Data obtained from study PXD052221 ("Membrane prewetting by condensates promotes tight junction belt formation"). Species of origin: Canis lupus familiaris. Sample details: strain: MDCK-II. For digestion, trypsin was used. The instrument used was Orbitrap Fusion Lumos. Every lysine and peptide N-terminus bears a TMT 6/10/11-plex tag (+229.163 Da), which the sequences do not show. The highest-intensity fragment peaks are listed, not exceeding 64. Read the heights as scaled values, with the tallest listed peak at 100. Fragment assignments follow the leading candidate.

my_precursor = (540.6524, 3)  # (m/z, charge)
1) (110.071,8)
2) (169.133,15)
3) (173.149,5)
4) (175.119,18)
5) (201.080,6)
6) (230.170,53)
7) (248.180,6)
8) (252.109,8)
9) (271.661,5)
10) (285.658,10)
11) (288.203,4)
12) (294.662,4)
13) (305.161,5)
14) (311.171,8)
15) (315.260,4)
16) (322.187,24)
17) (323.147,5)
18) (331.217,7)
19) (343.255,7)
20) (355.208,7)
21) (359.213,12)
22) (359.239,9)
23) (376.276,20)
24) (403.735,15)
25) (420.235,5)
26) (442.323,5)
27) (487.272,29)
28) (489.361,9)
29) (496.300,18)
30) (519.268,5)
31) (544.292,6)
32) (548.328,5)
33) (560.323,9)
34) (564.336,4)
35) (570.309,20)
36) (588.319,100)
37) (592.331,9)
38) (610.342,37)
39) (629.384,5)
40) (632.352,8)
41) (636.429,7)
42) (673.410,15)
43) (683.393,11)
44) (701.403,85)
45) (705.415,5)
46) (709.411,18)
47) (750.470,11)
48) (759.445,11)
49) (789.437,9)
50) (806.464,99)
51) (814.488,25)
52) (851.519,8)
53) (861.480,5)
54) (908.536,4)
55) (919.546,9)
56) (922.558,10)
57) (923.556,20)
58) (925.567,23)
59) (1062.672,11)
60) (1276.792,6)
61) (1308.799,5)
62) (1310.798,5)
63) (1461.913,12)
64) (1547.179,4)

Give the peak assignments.
110.071: imm. H, 175.119: y1, 230.170: cleaved tag, 252.109: internal NH, 288.203: y2, 311.171: internal PVN, 322.187: internal HAL, 323.147: internal NHA, 331.217: a1, 355.208: y6++, 359.213: b1, 359.239: y3, 403.735: y7++, 487.272: b2, 496.300: y4, 519.268: internal PVNHA, 560.323: a3, 570.309: b3-H2O, 588.319: b3, 610.342: y5, 632.352: internal PVNHAL, 673.410: a4, 683.393: b4-H2O, 701.403: b4, 709.411: y6, 789.437: y7-NH3, 806.464: y7, 814.488: b5, 919.546: y8

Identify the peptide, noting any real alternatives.
EQTLLPVNHALR, 99%

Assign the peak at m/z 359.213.
At m/z 359.213 the ion is b1, which denotes the first residue (E), charge 1+.

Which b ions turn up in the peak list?
b1, b2, b3, b4 and b5.

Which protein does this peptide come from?
Myotubularin phosphatase domain-containing protein (A0A8C0MZ97), residues 733 to 744; it is shared, with other genes numbering 3.

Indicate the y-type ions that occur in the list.
y1, y2, y3, y4, y5, y6, y7 and y8.